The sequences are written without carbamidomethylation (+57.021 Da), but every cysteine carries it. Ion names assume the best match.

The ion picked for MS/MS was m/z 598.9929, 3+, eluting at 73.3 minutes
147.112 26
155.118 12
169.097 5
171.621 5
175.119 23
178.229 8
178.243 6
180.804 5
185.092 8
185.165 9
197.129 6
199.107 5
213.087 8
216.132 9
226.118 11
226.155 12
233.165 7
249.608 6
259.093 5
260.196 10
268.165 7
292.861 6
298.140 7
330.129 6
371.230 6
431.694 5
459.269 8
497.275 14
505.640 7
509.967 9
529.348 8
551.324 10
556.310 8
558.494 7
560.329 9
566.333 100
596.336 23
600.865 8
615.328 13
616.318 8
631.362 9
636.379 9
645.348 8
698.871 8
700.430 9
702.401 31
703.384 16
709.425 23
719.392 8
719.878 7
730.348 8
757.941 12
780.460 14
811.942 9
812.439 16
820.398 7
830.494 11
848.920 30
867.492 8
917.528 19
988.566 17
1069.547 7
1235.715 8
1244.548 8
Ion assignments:
mz,ion
147.112,y1 +K
260.196,y2 +L
631.362,y5 +EEL
702.401,y6 +A
830.494,y7 +K
917.528,y8 +S
459.269,y8^2
988.566,y9 +A
551.324,y10^2 +L
600.865,y11^2 +V
636.379,y12^2 +A
700.430,y13^2 +K
757.941,y14^2 +D
298.140,b3-H3PO4
497.275,b5-H3PO4
596.336,b6-H3PO4
709.425,b7-H3PO4
780.460,b8-H3PO4
867.492,b9-H3PO4
719.392,b14-H3PO4^2
566.333,parent-H3PO4^3
216.132,internal-SK
259.093,internal-EE
330.129,internal-AEE
371.230,internal-VLAS
Matches:
- S[+79.9663]IDKAVLASKAEELLK: high, 99%
PTMs: phosphorylation on S1
Molecular formula: C76H136N19O28P
Calculated monoisotopic mass: 1793.9540 Da
Cleavages seen: 12 of 15
Measured neutral mass: 1793.957 Da

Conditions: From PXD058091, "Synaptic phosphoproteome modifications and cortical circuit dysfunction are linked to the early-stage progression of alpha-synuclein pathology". Species: Mus musculus. Experimental condition: strain: C57; material: sensorimotor cortex homogenate; treatment: alpha-synuclein preformed fibrils; time: 3 months post-injection; extract: phosphopeptide enrichment (PolyMAC). The digestion used trypsin. Fragment spectra were generated by HCD and measured on Orbitrap Fusion Lumos.